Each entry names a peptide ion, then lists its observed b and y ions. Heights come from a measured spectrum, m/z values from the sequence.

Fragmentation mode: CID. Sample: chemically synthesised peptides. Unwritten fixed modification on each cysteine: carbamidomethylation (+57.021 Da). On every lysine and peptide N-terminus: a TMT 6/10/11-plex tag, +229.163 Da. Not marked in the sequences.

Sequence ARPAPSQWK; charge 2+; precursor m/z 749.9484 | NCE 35
301.2073[80] [b1]
313.2028[10] [b4^2+]
376.2757[380] [y1]
437.7528[40] [y5^2+]
457.3084[330] [b2]
469.2745[40] [b7^2+]
521.7978[30] [y7^2+]
554.3612[20] [b3]
562.3550[260] [y2]
599.8483[80] [y8^2+]
625.3983[130] [b4]
690.4136[130] [y3]
722.4510[230] [b5]
777.4457[50] [y4]
809.4831[60] [b6]
874.4984[400] [y5]
937.5417[140] [b7]
945.5355[30] [y6]
1042.5883[1000] [y7]
1123.6210[180] [b8]
1198.6895[20] [y8]

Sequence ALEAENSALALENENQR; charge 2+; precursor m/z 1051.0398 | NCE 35
301.2073[130] [b1]
414.2914[310] [b2]
417.2205[180] [y3]
543.3340[910] [b3]
546.2631[110] [y4]
614.3711[320] [b4]
660.3060[720] [y5]
743.4137[600] [b5]
744.3578[180] [y13^2+]
789.3486[490] [y6]
857.4566[410] [b6]
902.4326[590] [y7]
944.4886[490] [b7]
973.4697[1000] [y8]
1015.5258[570] [b8]
1086.5538[400] [y9]
1128.6099[840] [b9]
1157.5909[410] [y10]
1199.6470[670] [b10]
1244.6229[350] [y11]
1312.7310[440] [b11]
1358.6659[510] [y12]
1441.7736[360] [b12]
1487.7085[290] [y13]
1555.8165[80] [b13]
1558.7456[540] [y14]
1684.8591[150] [b14]
1687.7882[260] [y15]
1798.9021[40] [b15]
1800.8722[170] [y16]
1926.9606[100] [b16]

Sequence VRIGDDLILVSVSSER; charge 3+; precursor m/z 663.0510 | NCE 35
243.1735[20] [b2^2+]
304.1616[10] [y2]
329.2386[10] [b1]
385.7397[410] [b5^2+]
391.1936[30] [y3]
443.2532[1000] [b6^2+]
478.2256[150] [y4]
485.3397[20] [b2]
499.7953[200] [b7^2+]
556.3373[660] [b8^2+]
577.2940[130] [y5]
598.4238[60] [b3]
612.8793[780] [b9^2+]
705.9295[180] [b11^2+]
755.4637[20] [b12^2+]
763.3945[380] [y7]
770.4722[20] [b5]
798.9797[50] [b13^2+]
829.9572[10] [y15^2+]
842.4958[10] [b14^2+]
876.4785[270] [y8]
885.4991[40] [b6]
907.0171[70] [b15^2+]
989.5626[70] [y9]
998.5832[60] [b7]
1102.6466[310] [y10]
1111.6672[110] [b8]
1217.6736[120] [y11]
1224.7513[50] [b9]
1323.8197[10] [b10]

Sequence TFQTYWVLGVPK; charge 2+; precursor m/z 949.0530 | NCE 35
331.2179[20] [b1]
376.2757[70] [y1]
473.3285[1000] [y2]
478.2863[40] [b2]
572.3969[40] [y3]
606.3448[80] [b3]
629.4184[240] [y4]
707.3926[90] [b4]
742.5024[240] [y5]
841.5709[110] [y6]
870.4559[220] [b5]
1027.6501[110] [y7]
1056.5352[210] [b6]
1155.6036[340] [b7]
1190.7135[60] [y8]
1268.6876[300] [b8]
1291.7612[60] [y9]
1325.7091[260] [b9]
1419.8197[20] [y10]
1424.7776[610] [b10]
1566.8882[30] [y11]

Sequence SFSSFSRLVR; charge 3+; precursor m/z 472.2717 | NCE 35
175.1190[230] [y1]
272.1899[30] [y4^2+]
274.1874[50] [y2]
315.7059[50] [y5^2+]
317.2022[30] [b1]
387.2714[150] [y3]
389.2401[30] [y6^2+]
432.7561[40] [y7^2+]
464.2707[180] [b2]
514.7718[310] [b7^2+]
543.3726[20] [y4]
549.8063[90] [y9^2+]
551.3027[150] [b3]
571.3138[380] [b8^2+]
620.8480[910] [b9^2+]
630.4045[1000] [y5]
638.3347[280] [b4]
785.4031[70] [b5]
872.4351[10] [b6]

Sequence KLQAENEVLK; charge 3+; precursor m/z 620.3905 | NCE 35
188.6415[20] [y1^2+]
294.7177[80] [y3^2+]
350.7597[100] [b2^2+]
359.2390[60] [y4^2+]
376.2757[670] [y1]
414.7890[330] [b3^2+]
416.2605[50] [y5^2+]
450.3076[190] [b4^2+]
480.7818[80] [y6^2+]
489.3598[660] [y2]
514.8289[480] [b5^2+]
516.3004[30] [y7^2+]
571.8503[620] [b6^2+]
580.3297[110] [y8^2+]
587.4281[290] [b1]
588.4282[500] [y3]
636.8717[1000] [y9^2+]
685.9058[850] [b8^2+]
700.5121[70] [b2]
717.4708[150] [y4]
742.4479[440] [b9^2+]
828.5707[50] [b3]
831.5137[180] [y5]
899.6078[20] [b4]
960.5563[80] [y6]
1028.6505[40] [b5]
1031.5934[90] [y7]
1142.6934[30] [b6]
1159.6520[30] [y8]
1271.7360[10] [b7]
1272.7361[20] [y9]
1370.8044[10] [b8]

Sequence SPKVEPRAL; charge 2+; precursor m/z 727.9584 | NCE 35
317.2022[50] [b1]
342.7056[50] [y6^2+]
435.7943[10] [b4^2+]
456.2929[880] [y4]
500.3156[40] [b5^2+]
569.8609[180] [y8^2+]
585.3355[20] [y5]
626.8925[250] [b7^2+]
662.4111[70] [b8^2+]
684.4039[70] [y6]
771.5129[30] [b3]
870.5813[70] [b4]
999.6239[1000] [b5]
1138.7146[150] [y8]

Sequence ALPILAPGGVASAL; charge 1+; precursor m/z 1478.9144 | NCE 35
414.2914[50] [b2]
511.3441[40] [b3]
624.4282[250] [b4]
671.3723[210] [y8]
737.5123[540] [b5]
742.4094[60] [y9]
808.5494[1000] [b6]
855.4935[10] [y10]
905.6022[10] [b7]
962.6236[40] [b8]
1019.6451[90] [b9]
1065.6302[140] [y12]
1118.7135[210] [b10]
1178.7144[60] [y13]
1189.7506[160] [b11]
1276.7826[150] [b12]
1347.8197[180] [b13]

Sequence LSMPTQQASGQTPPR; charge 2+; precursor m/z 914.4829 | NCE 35
343.2543[210] [b1]
369.2245[130] [y3]
430.2863[400] [b2]
470.2722[40] [y4]
471.2436[10] [y9^2+]
535.2729[20] [y10^2+]
561.3268[430] [b3]
598.3307[20] [y5]
634.3231[40] [y12^2+]
655.3522[80] [y6]
658.3796[20] [b4]
699.8433[10] [y13^2+]
742.3842[120] [y7]
743.3594[40] [y14^2+]
759.4272[50] [b5]
813.4213[130] [y8]
887.4858[100] [b6]
941.4799[90] [y9]
1015.5444[110] [b7]
1069.5385[60] [y10]
1086.5815[90] [b8]
1170.5862[60] [y11]
1173.6135[50] [b9]
1230.6350[30] [b10]
1267.6389[1000] [y12]
1358.6936[100] [b11]
1398.6794[160] [y13]
1459.7412[220] [b12]
1485.7114[400] [y14]
1653.8468[30] [b14]

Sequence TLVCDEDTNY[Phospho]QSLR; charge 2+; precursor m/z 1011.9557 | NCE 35
331.2179[100] [b1]
375.2350[80] [y3]
444.3019[240] [b2]
503.2936[50] [y4]
543.3704[300] [b3]
660.7589[20] [y10^2+]
703.4010[150] [b4]
740.7742[30] [y11^2+]
746.3233[100] [y5]
790.3083[20] [y12^2+]
818.4280[1000] [b5]
846.8504[90] [y13^2+]
860.3662[120] [y6]
947.4705[730] [b6]
961.4139[980] [y7]
1062.4974[790] [b7]
1076.4408[180] [y8]
1163.5452[50] [b8]
1205.4834[280] [y9]
1277.5881[60] [b9]
1320.5104[150] [y10]
1480.5410[160] [y11]
1520.6178[40] [b10]
1579.6094[170] [y12]
1648.6764[100] [b11]
1692.6935[90] [y13]
1735.7084[30] [b12]
1848.7925[100] [b13]

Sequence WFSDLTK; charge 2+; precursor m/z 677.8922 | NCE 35
376.2757[210] [y1]
416.2495[290] [b1]
477.3234[170] [y2]
563.3179[220] [b2]
590.4075[870] [y3]
650.3500[130] [b3]
705.4344[110] [y4]
765.3769[1000] [b4]
792.4664[320] [y5]
878.4610[120] [b5]
939.5349[540] [y6]
979.5087[100] [b6]

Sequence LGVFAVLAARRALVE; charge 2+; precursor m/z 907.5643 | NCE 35
343.2543[39] [b1]
400.2757[78] [b2]
499.3441[130] [b3]
499.8089[52] [y9^2+]
587.3511[65] [y5]
614.3924[39] [b10^2+]
646.4125[117] [b4]
658.3959[13] [y12^2+]
692.4429[117] [b11^2+]
707.9301[26] [y13^2+]
717.4497[156] [b5]
727.9615[78] [b12^2+]
736.4408[65] [y14^2+]
743.4523[39] [y6]
784.5035[390] [b13^2+]
814.4894[26] [y7]
816.5181[182] [b6]
834.0377[1000] [b14^2+]
885.5265[169] [y8]
929.6022[104] [b7]
998.6105[39] [y9]
1000.6393[91] [b8]
1071.6764[195] [b9]
1097.6790[26] [y10]
1168.7161[39] [y11]
1227.7775[39] [b10]
1315.7844[39] [y12]
1383.8787[26] [b11]
1454.9158[52] [b12]
1471.8744[39] [y14]
1567.9998[13] [b13]

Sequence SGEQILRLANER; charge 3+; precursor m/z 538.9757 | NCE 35
175.1190[120] [y1]
304.1616[10] [y2]
317.2022[20] [b1]
374.2237[30] [b2]
418.2045[50] [y3]
436.2591[20] [y7^2+]
489.2416[120] [y4]
492.8011[40] [y8^2+]
503.2663[270] [b3]
507.3007[180] [b7^2+]
556.8304[390] [y9^2+]
563.8427[60] [b8^2+]
599.3613[130] [b9^2+]
602.3256[190] [y5]
621.3517[10] [y10^2+]
631.3249[250] [b4]
649.8624[60] [y11^2+]
656.3828[330] [b10^2+]
720.9041[1000] [b11^2+]
744.4089[160] [b5]
857.4930[40] [b6]